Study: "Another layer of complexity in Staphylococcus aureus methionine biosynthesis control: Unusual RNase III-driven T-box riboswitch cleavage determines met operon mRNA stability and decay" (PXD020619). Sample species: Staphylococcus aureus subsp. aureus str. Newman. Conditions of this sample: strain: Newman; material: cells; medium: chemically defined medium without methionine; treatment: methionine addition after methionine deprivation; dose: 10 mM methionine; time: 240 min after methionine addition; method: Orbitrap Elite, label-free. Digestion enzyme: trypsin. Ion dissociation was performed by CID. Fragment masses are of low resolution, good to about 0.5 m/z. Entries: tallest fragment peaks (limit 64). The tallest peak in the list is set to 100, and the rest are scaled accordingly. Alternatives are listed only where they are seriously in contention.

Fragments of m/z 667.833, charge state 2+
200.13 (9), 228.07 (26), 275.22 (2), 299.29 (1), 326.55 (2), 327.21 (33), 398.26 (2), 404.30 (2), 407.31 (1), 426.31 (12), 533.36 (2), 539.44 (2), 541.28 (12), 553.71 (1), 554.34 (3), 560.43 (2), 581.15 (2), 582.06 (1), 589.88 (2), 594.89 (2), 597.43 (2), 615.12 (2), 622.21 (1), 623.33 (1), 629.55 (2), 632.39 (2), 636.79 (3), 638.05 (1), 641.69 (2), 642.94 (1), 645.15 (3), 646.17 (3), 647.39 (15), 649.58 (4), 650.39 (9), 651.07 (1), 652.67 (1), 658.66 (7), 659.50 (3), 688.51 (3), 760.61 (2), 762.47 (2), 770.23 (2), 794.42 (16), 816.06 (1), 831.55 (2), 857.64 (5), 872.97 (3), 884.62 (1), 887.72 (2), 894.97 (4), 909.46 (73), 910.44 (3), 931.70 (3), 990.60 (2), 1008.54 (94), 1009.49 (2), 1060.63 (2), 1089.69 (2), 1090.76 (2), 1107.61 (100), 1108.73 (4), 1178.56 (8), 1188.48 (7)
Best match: (+57.02)-VAVVDFNEEGAK
Certainty: 80%
Measured neutral mass: 1333.651 Da
Peak assignments: 275.22 -> y3, 404.30 -> y4, 647.39 -> y6, 794.42 -> y7, 909.46 -> y8, 1008.54 -> y9, 1107.61 -> y10, 554.34 -> y10^2+, 1178.56 -> y11, 228.07 -> b2, 327.21 -> b3, 426.31 -> b4, 541.28 -> b5, 688.51 -> b6, 1060.63 -> b9, 1188.48 -> b11, 990.60 -> y9-18, 200.13 -> a2 or y2-18, 910.44 -> y8 iso1, 1009.49 -> y9 iso1, 1108.73 -> y10 iso1